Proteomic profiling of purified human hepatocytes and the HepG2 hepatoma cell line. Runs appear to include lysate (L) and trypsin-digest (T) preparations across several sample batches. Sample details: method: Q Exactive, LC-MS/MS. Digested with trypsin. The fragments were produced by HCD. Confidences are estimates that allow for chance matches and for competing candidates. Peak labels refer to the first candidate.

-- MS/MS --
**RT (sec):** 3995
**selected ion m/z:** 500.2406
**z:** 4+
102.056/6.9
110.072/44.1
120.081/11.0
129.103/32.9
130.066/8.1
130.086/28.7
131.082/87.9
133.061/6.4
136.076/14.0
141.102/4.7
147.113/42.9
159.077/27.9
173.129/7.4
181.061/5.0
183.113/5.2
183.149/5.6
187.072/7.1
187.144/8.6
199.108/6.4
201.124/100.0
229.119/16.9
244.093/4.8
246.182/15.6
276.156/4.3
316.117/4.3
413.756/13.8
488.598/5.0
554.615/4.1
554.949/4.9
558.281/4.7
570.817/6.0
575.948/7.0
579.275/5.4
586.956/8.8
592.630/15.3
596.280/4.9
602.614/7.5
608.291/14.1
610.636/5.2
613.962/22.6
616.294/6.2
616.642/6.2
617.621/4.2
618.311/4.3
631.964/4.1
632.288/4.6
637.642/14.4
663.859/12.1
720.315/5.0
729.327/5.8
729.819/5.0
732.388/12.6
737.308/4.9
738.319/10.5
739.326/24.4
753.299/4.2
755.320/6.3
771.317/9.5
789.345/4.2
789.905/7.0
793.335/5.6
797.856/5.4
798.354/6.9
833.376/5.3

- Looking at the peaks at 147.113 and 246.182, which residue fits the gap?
  A difference of 99.069 is observed; it matches valine (V), residue mass 99.068.

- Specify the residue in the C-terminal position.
  Lysine, written K.

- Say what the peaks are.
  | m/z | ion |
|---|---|
| 147.113 | y1+ +K |
| 246.182 | y2+ +V |
| 570.817 | y9++ |
| 663.859 | y10++ +W |
| 732.388 | y11++ +H |
| 488.598 | y11+++ |
| 789.905 | y12++ +D |
| 575.948 | y13+++ +M(ox) |
| 613.962 | y14+++ +N |
| 637.642 | y15+++ +A |
| 159.077 | b2+ +SA |
| 129.103 | y1-H2O+ |
| 130.086 | y1-NH3+ |
| 131.082 | a2+ |
| 199.108 | int PT |
| 110.072 | immonium H |
| 120.081 | immonium F |

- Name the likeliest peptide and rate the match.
  SANM(ox)DHWQQRFPTHVK (prob. 99%)

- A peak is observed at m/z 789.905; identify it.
  m/z 789.905 is labelled y12++, which refers to the last 12 residues (DHWQQRFPTHVK), charge 2+.